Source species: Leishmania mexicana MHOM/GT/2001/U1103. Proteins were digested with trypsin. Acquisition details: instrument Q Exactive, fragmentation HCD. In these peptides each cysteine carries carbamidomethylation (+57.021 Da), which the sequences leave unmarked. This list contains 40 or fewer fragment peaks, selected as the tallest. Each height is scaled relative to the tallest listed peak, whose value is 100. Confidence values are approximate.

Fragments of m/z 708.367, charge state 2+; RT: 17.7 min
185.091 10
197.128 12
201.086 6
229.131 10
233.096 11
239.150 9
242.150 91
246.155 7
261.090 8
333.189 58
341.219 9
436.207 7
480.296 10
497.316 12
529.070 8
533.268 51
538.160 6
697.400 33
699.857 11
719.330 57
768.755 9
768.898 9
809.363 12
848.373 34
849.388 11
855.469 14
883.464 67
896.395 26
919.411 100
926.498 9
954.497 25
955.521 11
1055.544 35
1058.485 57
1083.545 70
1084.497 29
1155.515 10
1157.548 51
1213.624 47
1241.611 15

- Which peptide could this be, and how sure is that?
  #1 AAVVRAEGEAESAR [very strong, 99%]

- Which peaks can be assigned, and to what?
  201.09 internal-AE
229.13 y2-NH3
242.15 b3
246.16 y2
333.19 y3
341.22 b4
480.30 b5-NH3
497.32 b5
533.27 y5
697.40 b7
699.86 prec-NH3 2+
719.33 y7
848.37 y8
855.47 a9
883.46 b9
919.41 y9
926.50 a10
954.50 b10
1055.54 a11
1058.49 y10-NH3
1083.55 b11
1157.55 y11-NH3
1213.62 a13
1241.61 b13

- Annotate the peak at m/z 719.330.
  m/z 719.330 represents y7, namely the last 7 residues (GEAESAR), charge 1+.

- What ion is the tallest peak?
  m/z 919.411 is labelled y9, which refers to the last 9 residues (AEGEAESAR), charge 1+.

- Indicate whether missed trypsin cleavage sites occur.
  Yes; the enzyme missed 1, after R5.

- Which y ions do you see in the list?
  y2, y3, y5, y7, y8 and y9.